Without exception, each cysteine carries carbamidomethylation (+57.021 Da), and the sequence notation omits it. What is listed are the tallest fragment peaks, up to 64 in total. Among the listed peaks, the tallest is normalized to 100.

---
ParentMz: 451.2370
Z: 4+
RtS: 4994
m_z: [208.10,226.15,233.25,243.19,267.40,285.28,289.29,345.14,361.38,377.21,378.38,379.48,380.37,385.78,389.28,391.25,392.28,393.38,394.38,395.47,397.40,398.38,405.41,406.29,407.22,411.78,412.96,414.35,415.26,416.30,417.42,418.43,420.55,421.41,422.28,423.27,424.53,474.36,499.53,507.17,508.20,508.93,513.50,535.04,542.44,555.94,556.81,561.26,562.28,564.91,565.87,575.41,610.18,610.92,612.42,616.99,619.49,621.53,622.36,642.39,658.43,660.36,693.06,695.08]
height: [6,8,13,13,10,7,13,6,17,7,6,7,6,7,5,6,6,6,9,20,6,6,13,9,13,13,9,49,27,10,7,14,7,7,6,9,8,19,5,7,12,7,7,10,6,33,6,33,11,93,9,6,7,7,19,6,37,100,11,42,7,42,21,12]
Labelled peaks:
- 621.53: y11^2
- 564.91: y10^2
- 414.35: b3
- 619.49: b10^2
- 561.26: b4
- 693.06: b11^2
- 418.43: y4
- 289.29: y3
- 695.08: y12^2
- 508.20: y9^2
- 562.28: b4 13C
- 394.38: b6^2
- 285.28: b2
- 513.50: b8^2
- 389.28: y7^2
Candidate: RQEFIIHTPDFEAAK
Match confidence: firm
Other candidates: -
PTMs: none; Formula: C82H124N22O24; Monoisotopic mass: 1800.9159 Da; Share of listed intensity explained: 44%; Cleavages seen: 9 of 14; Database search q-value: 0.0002; From protein: Acyl-coenzyme A oxidase (Acox3, B7Z028); Residues: 211-225; Species: Drosophila melanogaster; Observed mass: 1800.919 Da; Order not fixed by the main ion series: R1-Q2, H7-T8, P9-D10, A13-K15

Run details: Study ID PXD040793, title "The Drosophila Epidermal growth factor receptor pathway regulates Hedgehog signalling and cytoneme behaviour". The sample was taken from Drosophila melanogaster. Sample conditions: material: whole larvae; genotype: act-Gal4, Gal80ts > UAS-Ihog-RFP; treatment: RFP-Trap pull-down of Ihog-RFP; time: 18 h transgene expression; extract: RFP-Trap immunoprecipitate. Protein cleavage by trypsin. The measurements used LTQ Orbitrap Velos as the mass spectrometer and CID for fragmentation. Expect fragment mass errors of up to 0.5 m/z.